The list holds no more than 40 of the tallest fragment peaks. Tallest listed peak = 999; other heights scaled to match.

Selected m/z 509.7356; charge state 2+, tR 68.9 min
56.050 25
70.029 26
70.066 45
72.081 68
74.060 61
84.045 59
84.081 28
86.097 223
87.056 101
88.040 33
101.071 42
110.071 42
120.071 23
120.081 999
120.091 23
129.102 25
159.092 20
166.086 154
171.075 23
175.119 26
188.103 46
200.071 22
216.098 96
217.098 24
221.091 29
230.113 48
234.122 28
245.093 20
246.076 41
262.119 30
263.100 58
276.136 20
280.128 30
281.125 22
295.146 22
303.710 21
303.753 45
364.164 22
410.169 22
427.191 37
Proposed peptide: NTTQFFNF (0.90)
Chemical formula: C48H63N11O14; Precursor error: +1.0 ppm; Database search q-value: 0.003; From protein: Lipoprotein (FTRO_0060640, A0A3F3HAB5); Organism: Fructobacillus tropaeoli; Precursor neutral mass: 1017.457 Da; Termini: one end was not made by the enzyme
Fragment annotation: 166.086 [y1], 280.128 [y2], 427.191 [y3], 216.098 [b2], 262.119 [y2-18], 263.100 [y2-17], 410.169 [y3-17], 87.056 [a1], 188.103 [a2], 230.113 [TQ internal], 276.136 [QF internal], 295.146 [FF internal], 74.060 [immonium T], 84.045 [immonium Q-17], 101.071 [immonium Q], 120.081 [immonium F]

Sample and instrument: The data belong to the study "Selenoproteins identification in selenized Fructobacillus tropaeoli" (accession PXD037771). Source species: Fructobacillus tropaeoli. The sample: strain: CRL 2034; material: cell-free extract; medium: MRSf; time: 24 h growth; extract: size-exclusion chromatography selenium peak fraction, trypsin digest. Cleaved with trypsin. Mass spectrometer Q Exactive HF, fragmentation HCD.